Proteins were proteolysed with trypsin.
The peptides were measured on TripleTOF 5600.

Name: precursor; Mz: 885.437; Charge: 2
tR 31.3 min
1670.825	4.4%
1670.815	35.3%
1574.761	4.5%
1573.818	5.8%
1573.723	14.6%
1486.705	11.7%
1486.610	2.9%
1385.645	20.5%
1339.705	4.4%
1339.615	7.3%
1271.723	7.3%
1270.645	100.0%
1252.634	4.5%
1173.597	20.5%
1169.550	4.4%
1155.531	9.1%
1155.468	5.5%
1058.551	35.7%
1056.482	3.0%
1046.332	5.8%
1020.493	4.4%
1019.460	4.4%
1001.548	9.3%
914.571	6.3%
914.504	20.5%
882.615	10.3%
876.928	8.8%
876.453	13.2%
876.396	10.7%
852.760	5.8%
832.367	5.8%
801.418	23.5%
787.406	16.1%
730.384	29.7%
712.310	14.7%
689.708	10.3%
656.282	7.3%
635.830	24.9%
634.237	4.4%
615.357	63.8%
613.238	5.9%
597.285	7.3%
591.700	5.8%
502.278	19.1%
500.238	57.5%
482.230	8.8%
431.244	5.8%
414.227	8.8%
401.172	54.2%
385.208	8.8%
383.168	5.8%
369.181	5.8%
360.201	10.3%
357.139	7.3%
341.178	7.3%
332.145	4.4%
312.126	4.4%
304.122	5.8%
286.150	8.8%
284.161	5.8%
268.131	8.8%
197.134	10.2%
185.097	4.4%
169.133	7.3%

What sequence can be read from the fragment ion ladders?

In neutral form, the 2+ precursor at m/z 885.437 has a mass of 1768.859 Da.

y-ion ladder, read starting at the C-terminus, from H2O plus a proton (19.018):
y(n) 360.201: +341.183 = unidentified residues
y(n) 431.244: +71.043 = A
y(n) 502.278: +71.034 = A
y(n) 615.357: +113.079 = L/I
y(n) 730.384: +115.027 = D
y(n) 801.418: +71.034 = A
y(n) 914.504: +113.086 = L/I
y(n) 1001.548: +87.044 = S
y(n) 1058.551: +57.003 = G
y(n) 1173.597: +115.046 = D
y(n) 1270.645: +97.048 = P
y(n) 1486.705: +216.060 = a gap that fits D + T, or E + S (order open)
y(n) 1573.723: +87.018 = S
The gap from the last y ion to the whole peptide (MH+) is 196.14, which corresponds to unidentified residues

In the b series, reading runs from the N-terminus and begins at a proton (1.007):
b(n) 284.161: +283.154 = unidentified residues
b(n) 385.208: +101.047 = T
b(n) 500.238: +115.030 = D
b(n) 597.285: +97.047 = P
b(n) 712.310: +115.025 = D
b(n) 1155.531: +443.221 = unidentified residues

These singly charged ions give only part of the sequence: [196.14]STDPDGSLADLAA[341.183]. I and L are not distinguished.

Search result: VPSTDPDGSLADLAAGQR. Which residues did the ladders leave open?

196.14 = VP (calculated 196.121)
341.183 = GQR (calculated 341.181)
Peptide mass: 1768.859 Da (calculated).

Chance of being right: 99%
Assigned peaks: 169.133 [a2+]; 284.161 [b3+]; 286.150 [y2-NH3+]; 357.139 [internal PDGS]; 360.201 [y3+]; 385.208 [b4+]; 431.244 [y4+]; 482.230 [b5-H2O+]; 500.238 [b5+]; 502.278 [y5+]; 597.285 [b6+]; 615.357 [y6+]; 635.830 [y13++]; 712.310 [b7+]; 730.384 [y7+]; 801.418 [y8+]; 876.928 [p-NH3++]; 914.504 [y9+]; 1001.548 [y10+]; 1058.551 [y11+]; 1155.531 [b12+]; 1173.597 [y12+]; 1252.634 [y13-H2O+]; 1270.645 [y13+]; 1339.615 [b14+]; 1385.645 [y14+]; 1486.705 [y15+]; 1573.723 [y16+]; 1670.815 [y17+]